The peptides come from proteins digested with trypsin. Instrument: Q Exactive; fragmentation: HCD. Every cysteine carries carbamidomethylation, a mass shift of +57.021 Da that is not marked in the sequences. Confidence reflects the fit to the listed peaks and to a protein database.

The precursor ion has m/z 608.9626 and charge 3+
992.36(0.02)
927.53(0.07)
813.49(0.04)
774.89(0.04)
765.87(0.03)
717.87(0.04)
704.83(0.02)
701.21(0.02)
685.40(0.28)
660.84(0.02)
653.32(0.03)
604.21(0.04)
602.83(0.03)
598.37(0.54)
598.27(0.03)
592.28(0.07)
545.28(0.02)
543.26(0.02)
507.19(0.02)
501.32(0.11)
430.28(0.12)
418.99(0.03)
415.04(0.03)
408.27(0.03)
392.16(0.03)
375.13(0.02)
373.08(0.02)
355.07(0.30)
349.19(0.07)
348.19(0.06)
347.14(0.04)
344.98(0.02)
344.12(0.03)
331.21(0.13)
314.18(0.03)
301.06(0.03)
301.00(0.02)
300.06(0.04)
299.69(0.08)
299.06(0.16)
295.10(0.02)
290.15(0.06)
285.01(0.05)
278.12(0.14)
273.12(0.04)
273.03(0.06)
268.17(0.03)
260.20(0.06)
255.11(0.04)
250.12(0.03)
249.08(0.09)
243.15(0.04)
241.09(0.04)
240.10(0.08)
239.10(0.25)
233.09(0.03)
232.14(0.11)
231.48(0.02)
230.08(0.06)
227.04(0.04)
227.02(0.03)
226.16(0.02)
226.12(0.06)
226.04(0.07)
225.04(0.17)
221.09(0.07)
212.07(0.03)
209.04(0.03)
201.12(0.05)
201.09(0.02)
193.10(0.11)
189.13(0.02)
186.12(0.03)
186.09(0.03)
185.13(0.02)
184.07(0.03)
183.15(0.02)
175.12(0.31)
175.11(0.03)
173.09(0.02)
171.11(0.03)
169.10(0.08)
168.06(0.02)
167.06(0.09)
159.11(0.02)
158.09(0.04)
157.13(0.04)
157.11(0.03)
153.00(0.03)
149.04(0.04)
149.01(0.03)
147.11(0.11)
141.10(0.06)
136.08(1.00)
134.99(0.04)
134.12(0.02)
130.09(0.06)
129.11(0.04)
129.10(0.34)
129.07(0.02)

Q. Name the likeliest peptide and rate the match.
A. GGYNNDNYNKSPAVVGR [very high, 99%]

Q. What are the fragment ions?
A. 136.08 (immonium Y), 598.37 (y_6), 175.12 (y_1), 685.40 (y_7), 278.12 (b_3), 331.21 (y_3), 430.28 (y_4), 501.32 (y_5), 232.14 (y_2), 299.69 (y_6^2), 169.10 (internal PA), 927.53 (y_9), 230.08 (internal ND), 141.10 (internal PA-28), 813.49 (y_8), 604.21 (b_6-17), 158.09 (y_1-17), 243.15 (internal NK), 268.17 (internal PAV), 250.12 (a_3), 171.11 (internal AV), 314.18 (y_3-17), 602.83 (y_11^2), 765.87 (y_14-17^2), 157.11 (y_1-18), 392.16 (b_4), 507.19 (internal YNND), 375.13 (b_4-17)

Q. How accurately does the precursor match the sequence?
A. Theory gives m/z 608.9590; the error is then +6.0 ppm.

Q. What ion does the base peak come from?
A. m/z 136.08 = immonium Y; the immonium ion of tyrosine.